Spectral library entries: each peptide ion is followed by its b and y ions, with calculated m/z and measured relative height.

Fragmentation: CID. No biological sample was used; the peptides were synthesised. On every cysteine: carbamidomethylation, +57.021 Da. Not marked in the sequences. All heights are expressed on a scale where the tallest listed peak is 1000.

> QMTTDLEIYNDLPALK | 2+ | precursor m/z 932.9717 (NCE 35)
-----
331.23 : 36 "y3"
361.15 : 74 "b3"
428.29 : 525 "y4"
462.20 : 91 "b4"
467.26 : 29 "y8²⁺"
541.37 : 231 "y5"
577.23 : 143 "b5"
588.32 : 99 "y10²⁺"
656.40 : 265 "y6"
690.31 : 121 "b6"
702.37 : 75 "y12²⁺"
770.44 : 400 "y7"
803.42 : 223 "y14²⁺"
819.36 : 607 "b7"
868.94 : 1000 "y15²⁺"
1046.59 : 313 "y9"
1095.50 : 72 "b9"
1175.63 : 294 "y10"
1209.55 : 76 "b10"
1288.71 : 117 "y11"
1324.57 : 75 "b11"
1403.74 : 66 "y12"
1437.66 : 224 "b12"
1504.79 : 90 "y13"
1534.71 : 31 "b13"
1605.75 : 195 "b14"
1605.84 : 195 "y14"
1718.83 : 106 "b15"
1736.88 : 57 "y15"
-----

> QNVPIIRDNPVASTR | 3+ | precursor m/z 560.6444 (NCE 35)
-----
175.12 : 19 "y1"
182.10 : 3 "y3²⁺"
243.11 : 67 "b2"
267.16 : 2 "y5²⁺"
276.17 : 11 "y2"
315.68 : 101 "y6²⁺"
342.18 : 171 "b3"
363.20 : 36 "y3"
372.70 : 19 "y7²⁺"
411.25 : 8 "b7²⁺"
430.22 : 18 "y8²⁺"
434.24 : 215 "y4"
439.23 : 17 "b4"
468.77 : 17 "b8²⁺"
508.27 : 248 "y9²⁺"
525.79 : 45 "b9²⁺"
533.30 : 78 "y5"
552.31 : 98 "b5"
564.81 : 32 "y10²⁺"
574.31 : 16 "b10²⁺"
621.35 : 60 "y11²⁺"
623.85 : 15 "b11²⁺"
630.36 : 67 "y6"
659.37 : 14 "b12²⁺"
665.40 : 26 "b6"
669.88 : 1000 "y12²⁺"
702.88 : 40 "b13²⁺"
719.41 : 326 "y13²⁺"
744.40 : 35 "y7"
753.41 : 17 "b14²⁺"
776.43 : 57 "y14²⁺"
821.50 : 2 "b7"
859.43 : 16 "y8"
936.53 : 9 "b8"
1015.53 : 2 "y9"
1050.57 : 5 "b9"
-----

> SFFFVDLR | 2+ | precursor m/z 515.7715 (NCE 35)
-----
175.12 : 11 "y1"
235.11 : 339 "b2"
288.20 : 37 "y2"
325.19 : 1 "y5²⁺"
382.18 : 249 "b3"
398.72 : 277 "y6²⁺"
403.23 : 160 "y3"
472.26 : 10 "y7²⁺"
502.30 : 261 "y4"
529.24 : 92 "b4"
628.31 : 87 "b5"
649.37 : 433 "y5"
743.34 : 29 "b6"
796.44 : 1000 "y6"
856.42 : 18 "b7"
943.50 : 1 "y7"
-----

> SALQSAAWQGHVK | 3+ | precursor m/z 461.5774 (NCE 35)
-----
147.11 : 4 "y1"
159.08 : 52 "b2"
220.63 : 1 "y4²⁺"
246.18 : 5 "y2"
272.16 : 34 "b3"
284.66 : 2 "y5²⁺"
377.70 : 10 "y6²⁺"
383.24 : 4 "y3"
400.22 : 18 "b4"
413.22 : 17 "y7²⁺"
440.26 : 27 "y4"
487.25 : 5 "b5"
492.26 : 157 "y9²⁺"
556.29 : 160 "y10²⁺"
558.29 : 7 "b6"
568.32 : 13 "y5"
569.28 : 11 "b11²⁺"
612.83 : 1000 "y11²⁺"
618.81 : 7 "b12²⁺"
629.33 : 8 "b7"
648.35 : 42 "y12²⁺"
754.40 : 8 "y6"
815.40 : 1 "b8"
825.44 : 7 "y7"
896.47 : 2 "y8"
943.46 : 1 "b9"
983.51 : 9 "y9"
1000.48 : 1 "b10"
1111.56 : 1 "y10"
-----

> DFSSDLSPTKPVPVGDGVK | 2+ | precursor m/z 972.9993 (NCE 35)
-----
303.20 : 108 "y3"
350.13 : 14 "b3"
418.23 : 14 "y4"
434.25 : 1 "y9²⁺"
437.17 : 21 "b4"
475.25 : 72 "y5"
498.30 : 17 "y10²⁺"
552.19 : 39 "b5"
574.32 : 11 "y6"
588.28 : 10 "b11²⁺"
597.35 : 59 "y12²⁺"
640.86 : 56 "y13²⁺"
665.28 : 61 "b6"
671.37 : 440 "y7"
686.34 : 4 "b13²⁺"
752.31 : 200 "b7"
754.92 : 33 "y15²⁺"
764.39 : 2 "b15²⁺"
770.44 : 18 "y8"
798.44 : 70 "y16²⁺"
821.90 : 5 "b16²⁺"
841.95 : 88 "y17²⁺"
849.36 : 40 "b8"
850.41 : 22 "b17²⁺"
867.49 : 647 "y9"
899.95 : 24 "b18²⁺"
915.49 : 825 "y18²⁺"
950.41 : 34 "b9"
995.59 : 104 "y10"
1078.51 : 33 "b10"
1096.64 : 37 "y11"
1175.56 : 109 "b11"
1193.69 : 1000 "y12"
1274.63 : 208 "b12"
1280.72 : 242 "y13"
1371.68 : 4 "b13"
1393.80 : 60 "y14"
1470.75 : 55 "b14"
1508.83 : 17 "y15"
1527.77 : 23 "b15"
1595.86 : 4 "y16"
1642.80 : 281 "b16"
1682.90 : 6 "y17"
1699.82 : 13 "b17"
1798.89 : 42 "b18"
-----

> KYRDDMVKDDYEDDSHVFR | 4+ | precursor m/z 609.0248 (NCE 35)
-----
175.12 : 85 "y1"
186.78 : 20 "y4³⁺"
211.13 : 14 "y3²⁺"
224.64 : 14 "b3²⁺"
226.78 : 38 "b5³⁺"
254.13 : 25 "y6³⁺"
270.46 : 54 "b6³⁺"
279.66 : 322 "y4²⁺"
282.15 : 36 "b4²⁺"
292.17 : 39 "b2"
292.47 : 39 "y7³⁺"
303.48 : 76 "b7³⁺"
322.19 : 356 "y2"
323.18 : 797 "y5²⁺"
335.49 : 23 "y8³⁺"
339.66 : 92 "b5²⁺"
346.18 : 25 "b8³⁺"
380.69 : 350 "y6²⁺"
389.84 : 72 "y9³⁺"
405.18 : 57 "b6²⁺"
421.26 : 705 "y3"
428.18 : 63 "y10³⁺"
438.20 : 361 "y7²⁺"
448.27 : 62 "b3"
454.72 : 252 "b7²⁺"
466.52 : 50 "y11³⁺"
477.22 : 109 "b11³⁺"
502.73 : 133 "y8²⁺"
509.22 : 357 "y12³⁺"
518.77 : 298 "b8²⁺"
520.23 : 194 "b12³⁺"
542.25 : 250 "y13³⁺"
558.31 : 599 "y4"
558.58 : 599 "b13³⁺"
563.29 : 412 "b4"
584.26 : 501 "y9²⁺"
585.93 : 866 "y14³⁺"
596.92 : 675 "b14³⁺"
624.27 : 494 "y15³⁺"
633.79 : 395 "b10²⁺"
641.77 : 281 "y10²⁺"
645.35 : 208 "y5"
662.61 : 363 "y16³⁺"
671.61 : 274 "b16³⁺"
678.32 : 510 "b5"
699.28 : 1000 "y11²⁺"
704.64 : 270 "b17³⁺"
714.64 : 147 "y17³⁺"
715.32 : 90 "b11²⁺"
753.66 : 185 "b18³⁺"
760.37 : 250 "y6"
763.33 : 736 "y12²⁺"
779.85 : 191 "b12²⁺"
809.36 : 185 "b6"
812.87 : 230 "y13²⁺"
837.36 : 396 "b13²⁺"
875.40 : 236 "y7"
878.39 : 82 "y14²⁺"
894.87 : 917 "b14²⁺"
908.43 : 366 "b7"
935.90 : 20 "y15²⁺"
938.39 : 280 "b15²⁺"
993.41 : 27 "y16²⁺"
1004.44 : 126 "y8"
1036.52 : 12 "b8"
1056.45 : 7 "b17²⁺"
1071.46 : 14 "y17²⁺"
1151.55 : 14 "b9"
1167.51 : 34 "y9"
1266.58 : 16 "b10"
1282.53 : 13 "y10"
1397.56 : 6 "y11"
1429.64 : 6 "b11"
-----

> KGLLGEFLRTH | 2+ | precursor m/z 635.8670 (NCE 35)
-----
186.12 : 7 "b2"
235.16 : 10 "b5²⁺"
257.12 : 72 "y2"
299.21 : 93 "b3"
337.19 : 18 "y5²⁺"
373.22 : 8 "b7²⁺"
412.29 : 227 "b4"
413.23 : 210 "y3"
430.22 : 65 "y7²⁺"
469.31 : 68 "b5"
486.77 : 86 "y8²⁺"
507.81 : 62 "b9²⁺"
526.31 : 181 "y4"
543.31 : 115 "y9²⁺"
558.33 : 205 "b10²⁺"
571.82 : 540 "y10²⁺"
598.36 : 266 "b6"
673.38 : 362 "y5"
745.42 : 84 "b7"
802.42 : 198 "y6"
858.51 : 129 "b8"
859.44 : 1000 "y7"
972.53 : 370 "y8"
1014.61 : 130 "b9"
1085.61 : 62 "y9"
1115.66 : 192 "b10"
1142.63 : 245 "y10"
-----

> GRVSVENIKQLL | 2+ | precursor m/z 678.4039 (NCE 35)
-----
214.13 : 21 "b2"
245.19 : 19 "y2"
313.20 : 17 "b3"
371.70 : 32 "b7²⁺"
373.24 : 39 "y3"
400.23 : 29 "b4"
428.24 : 4 "b8²⁺"
429.26 : 1 "y7²⁺"
492.29 : 42 "b9²⁺"
499.30 : 97 "b5"
501.34 : 169 "y4"
522.31 : 10 "y9²⁺"
556.31 : 722 "b10²⁺"
612.86 : 1000 "b11²⁺"
614.42 : 76 "y5"
628.34 : 183 "b6"
649.89 : 72 "y11²⁺"
728.47 : 59 "y6"
742.38 : 125 "b7"
855.47 : 581 "b8"
857.51 : 39 "y7"
956.58 : 8 "y8"
983.56 : 652 "b9"
1043.61 : 7 "y9"
1111.62 : 42 "b10"
1142.68 : 22 "y10"
1224.71 : 8 "b11"
-----

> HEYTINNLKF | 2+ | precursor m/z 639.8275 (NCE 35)
-----
267.11 : 296 "b2"
294.18 : 205 "y2"
318.18 : 1 "y5²⁺"
322.66 : 16 "b5²⁺"
379.68 : 18 "b6²⁺"
407.27 : 43 "y3"
425.25 : 9 "y7²⁺"
430.17 : 87 "b3"
436.70 : 128 "b7²⁺"
493.24 : 106 "b8²⁺"
521.31 : 50 "y4"
531.22 : 102 "b4"
557.29 : 212 "b9²⁺"
571.30 : 20 "y9²⁺"
644.30 : 60 "b5"
748.44 : 75 "y6"
758.35 : 138 "b6"
849.48 : 184 "y7"
872.39 : 304 "b7"
985.47 : 1000 "b8"
1012.55 : 678 "y8"
1113.57 : 56 "b9"
1141.59 : 212 "y9"
-----

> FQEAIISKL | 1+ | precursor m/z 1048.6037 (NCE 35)
-----
347.23 : 70 "y3"
405.18 : 127 "b3"
460.31 : 356 "y4"
476.21 : 375 "b4"
573.40 : 170 "y5"
589.30 : 1000 "b5"
644.43 : 207 "y6"
702.38 : 766 "b6"
773.48 : 218 "y7"
789.41 : 419 "b7"
901.54 : 17 "y8"
917.51 : 341 "b8"
-----

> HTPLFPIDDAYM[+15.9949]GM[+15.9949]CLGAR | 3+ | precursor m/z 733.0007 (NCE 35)
-----
225.13 : 9 "b4²⁺"
239.11 : 80 "b2"
246.16 : 70 "y2"
303.18 : 426 "y3"
347.19 : 46 "b6²⁺"
362.17 : 30 "y6²⁺"
390.68 : 130 "y7²⁺"
403.73 : 74 "b7²⁺"
416.26 : 188 "y4"
449.25 : 89 "b4"
461.25 : 50 "b8²⁺"
464.20 : 233 "y8²⁺"
518.76 : 68 "b9²⁺"
545.73 : 715 "y9²⁺"
554.28 : 178 "b10²⁺"
576.29 : 297 "y5"
581.25 : 124 "y10²⁺"
596.32 : 580 "b5"
635.81 : 201 "b11²⁺"
638.76 : 125 "y11²⁺"
693.37 : 61 "b6"
696.27 : 283 "y12²⁺"
709.33 : 1000 "b12²⁺"
723.33 : 336 "y6"
737.84 : 6 "b13²⁺"
752.82 : 14 "y13²⁺"
780.35 : 890 "y7"
801.34 : 480 "y14²⁺"
806.46 : 186 "b7"
811.35 : 323 "b14²⁺"
874.88 : 84 "y15²⁺"
891.37 : 376 "b15²⁺"
921.48 : 208 "b8"
927.38 : 565 "y8"
931.42 : 56 "y16²⁺"
947.91 : 933 "b16²⁺"
976.42 : 293 "b17²⁺"
979.94 : 404 "y17²⁺"
1011.94 : 461 "b18²⁺"
1030.47 : 15 "y18²⁺"
1036.51 : 96 "b9"
1090.45 : 273 "y9"
1107.55 : 386 "b10"
1161.48 : 28 "y10"
1270.61 : 97 "b11"
1276.51 : 28 "y11"
1391.54 : 25 "y12"
1417.65 : 51 "b12"
1474.67 : 14 "b13"
-----

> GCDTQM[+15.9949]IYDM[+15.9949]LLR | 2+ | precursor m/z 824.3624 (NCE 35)
-----
288.20 : 23 "y2"
333.09 : 24 "b3"
401.29 : 65 "y3"
434.13 : 51 "b4"
470.25 : 10 "y7²⁺"
548.32 : 91 "y4"
562.19 : 35 "b5"
658.32 : 45 "y10²⁺"
663.35 : 292 "y5"
709.23 : 90 "b6"
715.84 : 64 "y11²⁺"
795.85 : 1000 "y12²⁺"
939.50 : 213 "y7"
985.38 : 106 "b8"
1086.53 : 190 "y8"
1100.40 : 83 "b9"
1214.59 : 71 "y9"
1247.44 : 34 "b10"
1315.64 : 50 "y10"
1360.52 : 45 "b11"
1430.67 : 30 "y11"
1473.61 : 137 "b12"
-----

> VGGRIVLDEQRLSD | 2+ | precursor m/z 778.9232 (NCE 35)
-----
221.08 : 1 "y2"
334.16 : 9 "y3"
348.23 : 1 "b7²⁺"
370.22 : 65 "b4"
470.27 : 22 "b9²⁺"
483.30 : 22 "b5"
488.24 : 6 "y8²⁺"
490.26 : 42 "y4"
534.30 : 11 "b10²⁺"
582.37 : 75 "b6"
594.32 : 8 "y10²⁺"
612.35 : 158 "b11²⁺"
618.32 : 246 "y5"
668.89 : 63 "b12²⁺"
672.37 : 16 "y11²⁺"
695.46 : 118 "b7"
700.88 : 30 "y12²⁺"
712.40 : 301 "b13²⁺"
729.39 : 197 "y13²⁺"
747.36 : 767 "y6"
810.48 : 1000 "b8"
862.39 : 93 "y7"
939.53 : 342 "b9"
975.47 : 103 "y8"
1067.58 : 37 "b10"
1074.54 : 101 "y9"
1187.63 : 100 "y10"
1223.69 : 2 "b11"
1336.77 : 1 "b12"
1423.80 : 1 "b13"
-----